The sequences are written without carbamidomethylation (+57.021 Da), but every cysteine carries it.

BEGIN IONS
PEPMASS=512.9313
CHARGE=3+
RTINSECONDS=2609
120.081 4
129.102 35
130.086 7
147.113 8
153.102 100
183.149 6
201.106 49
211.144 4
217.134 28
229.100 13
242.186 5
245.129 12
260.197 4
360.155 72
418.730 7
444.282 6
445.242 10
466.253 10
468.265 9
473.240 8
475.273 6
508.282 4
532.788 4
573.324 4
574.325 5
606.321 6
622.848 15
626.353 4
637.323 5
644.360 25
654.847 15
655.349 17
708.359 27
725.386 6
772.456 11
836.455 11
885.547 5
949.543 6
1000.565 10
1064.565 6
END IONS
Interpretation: PMPFDIKAEM[Oxidation]TLK [high]
Modifications: oxidation on M10
Elemental formula: C69H113N15O20S2
Intensity explained: 67%
Bonds covered: 10 of 12
Protein match: Carbonyl reductase [NADPH] 3 (CBR3, O75828)
Observed mass: 1535.772 Da
Annotation:
  147.113 y1 +K
  260.197 y2 +L
  508.282 y4 +M[Oxidation]T
  637.323 y5 +E
  708.359 y6 +A
  836.455 y7 +K
  418.730 y7++
  949.543 y8 +I
  475.273 y8++
  1064.565 y9 +D
  532.788 y9++
  606.321 y10++ +F
  654.847 y11++ +P
  229.100 b2 +PM
  129.102 y1-H2O
  130.086 y1-NH3
  242.186 y2-H2O
  444.282 y4-CH4SO
  573.324 y5-CH4SO
  644.360 y6-CH4SO
  772.456 y7-CH4SO
  1000.565 y9-CH4SO
  574.325 y10-CH4SO++
  622.848 y11-CH4SO++
  201.106 a2
  360.155 internal PFD
  473.240 internal PFDI
  120.081 immonium F
  655.349 y11++ iso1

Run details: Sample from Homo sapiens. Tandem mass spectra were obtained by HCD.